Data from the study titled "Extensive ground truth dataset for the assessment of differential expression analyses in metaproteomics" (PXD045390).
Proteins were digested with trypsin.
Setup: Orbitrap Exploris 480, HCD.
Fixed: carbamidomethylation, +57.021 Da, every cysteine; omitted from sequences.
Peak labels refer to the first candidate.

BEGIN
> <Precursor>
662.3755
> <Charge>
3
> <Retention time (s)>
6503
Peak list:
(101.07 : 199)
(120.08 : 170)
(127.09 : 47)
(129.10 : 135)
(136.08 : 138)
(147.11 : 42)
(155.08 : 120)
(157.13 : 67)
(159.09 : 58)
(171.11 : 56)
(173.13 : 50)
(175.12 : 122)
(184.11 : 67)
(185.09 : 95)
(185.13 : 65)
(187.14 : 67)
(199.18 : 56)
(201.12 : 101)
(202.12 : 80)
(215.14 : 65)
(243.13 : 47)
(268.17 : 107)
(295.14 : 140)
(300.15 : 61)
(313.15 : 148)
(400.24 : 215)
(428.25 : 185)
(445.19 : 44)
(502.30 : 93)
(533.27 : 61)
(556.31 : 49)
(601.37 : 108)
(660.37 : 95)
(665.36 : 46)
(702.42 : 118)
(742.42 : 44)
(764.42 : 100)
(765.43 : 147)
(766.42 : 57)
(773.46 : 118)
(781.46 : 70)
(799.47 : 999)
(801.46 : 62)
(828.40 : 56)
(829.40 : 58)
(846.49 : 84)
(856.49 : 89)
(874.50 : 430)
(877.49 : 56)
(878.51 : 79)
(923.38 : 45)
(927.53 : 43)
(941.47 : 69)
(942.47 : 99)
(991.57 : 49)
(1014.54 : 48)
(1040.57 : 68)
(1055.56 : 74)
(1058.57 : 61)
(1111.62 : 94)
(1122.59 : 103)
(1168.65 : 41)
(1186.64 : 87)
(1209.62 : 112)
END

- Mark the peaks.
  175.12 -> y1 +R | 502.30 -> y4 +DVL | 601.37 -> y5 +V | 702.42 -> y6 +T | 799.47 -> y7 +P | 400.24 -> y7 2+ | 927.53 -> y8 +Q | 1014.54 -> y9 +S | 1111.62 -> y10 +P | 556.31 -> y10 2+ | 660.37 -> b6 | 773.46 -> b7 +L | 874.50 -> b8 +T | 1058.57 -> b10 +PS | 1186.64 -> b11 +Q | 742.42 -> b14 2+ +PTV | 781.46 -> y7-H2O | 268.17 -> b3-NH3 | 856.49 -> b8-H2O | 1040.57 -> b10-H2O | 1168.65 -> b11-H2O | 173.13 -> int TV-CO | 185.09 -> int PS | 187.14 -> int LT-CO | 201.12 -> int TV | 215.14 -> int LT | 295.14 -> int PSQ-H2O | 313.15 -> int PSQ | 101.07 -> Imm-Q | 120.08 -> Imm-F

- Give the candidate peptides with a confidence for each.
  KVGFLDLTPSQPTVDVLR
Est. probability: 0.99
Close rivals: -